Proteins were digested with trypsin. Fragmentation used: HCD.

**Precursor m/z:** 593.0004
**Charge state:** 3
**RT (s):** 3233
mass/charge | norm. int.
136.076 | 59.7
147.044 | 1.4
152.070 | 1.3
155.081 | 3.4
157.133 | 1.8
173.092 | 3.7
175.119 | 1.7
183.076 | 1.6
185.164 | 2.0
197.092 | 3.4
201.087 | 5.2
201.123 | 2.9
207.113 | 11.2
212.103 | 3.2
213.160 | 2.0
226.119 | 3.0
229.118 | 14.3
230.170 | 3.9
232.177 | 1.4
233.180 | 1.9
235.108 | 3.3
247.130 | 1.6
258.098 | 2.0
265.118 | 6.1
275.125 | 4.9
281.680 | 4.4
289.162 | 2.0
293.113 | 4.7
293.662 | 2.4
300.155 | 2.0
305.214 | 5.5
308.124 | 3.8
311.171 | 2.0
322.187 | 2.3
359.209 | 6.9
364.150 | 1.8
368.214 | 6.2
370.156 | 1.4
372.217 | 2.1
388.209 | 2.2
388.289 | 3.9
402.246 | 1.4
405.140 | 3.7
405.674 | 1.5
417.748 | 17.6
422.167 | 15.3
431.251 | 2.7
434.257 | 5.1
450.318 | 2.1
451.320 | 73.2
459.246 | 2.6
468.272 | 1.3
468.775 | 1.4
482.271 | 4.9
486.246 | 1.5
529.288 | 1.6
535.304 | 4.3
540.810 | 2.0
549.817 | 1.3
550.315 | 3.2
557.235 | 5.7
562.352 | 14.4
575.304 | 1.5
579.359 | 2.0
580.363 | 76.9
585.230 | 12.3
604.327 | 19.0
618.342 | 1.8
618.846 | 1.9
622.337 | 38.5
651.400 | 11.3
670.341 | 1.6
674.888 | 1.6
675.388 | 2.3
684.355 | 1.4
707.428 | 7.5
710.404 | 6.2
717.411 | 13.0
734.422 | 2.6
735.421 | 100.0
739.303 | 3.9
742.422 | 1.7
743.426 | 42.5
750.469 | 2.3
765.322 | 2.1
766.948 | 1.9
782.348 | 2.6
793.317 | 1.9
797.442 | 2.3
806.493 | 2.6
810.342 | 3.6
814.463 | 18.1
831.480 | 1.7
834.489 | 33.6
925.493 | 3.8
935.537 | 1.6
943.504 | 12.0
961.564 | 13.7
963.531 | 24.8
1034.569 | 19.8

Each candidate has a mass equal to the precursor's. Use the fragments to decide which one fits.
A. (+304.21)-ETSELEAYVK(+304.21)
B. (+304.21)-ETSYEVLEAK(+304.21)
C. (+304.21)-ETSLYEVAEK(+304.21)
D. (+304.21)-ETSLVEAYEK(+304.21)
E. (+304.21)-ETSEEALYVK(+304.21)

The answer is D.

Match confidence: 99%
Fragment ions: 136.076 [imm(Y)], 173.092 [internal EA-CO], 183.076 [internal EA-H2O], 185.164 [internal LV-CO], 201.087 [internal EA], 201.123 [internal SL], 207.113 [internal AY-CO], 213.160 [internal LV], 229.118 [internal VE], 235.108 [internal AY], 265.118 [internal YE-CO], 281.680 [y2-H2O^2], 293.113 [internal YE], 300.155 [internal VEA], 305.214 [whole tag], 364.150 [internal EAY], 372.217 [y3^2], 434.257 [b1], 451.320 [y1], 535.304 [b2], 562.352 [y2-H2O], 580.363 [y2], 604.327 [b3-H2O], 622.337 [b3], 707.428 [a4], 717.411 [b4-H2O], 735.421 [b4], 743.426 [y3], 797.442 [y4-NH3], 806.493 [a5], 814.463 [y4], 834.489 [b5], 925.493 [y5-H2O], 935.537 [a6], 943.504 [y5], 963.531 [b6], 1034.569 [b7]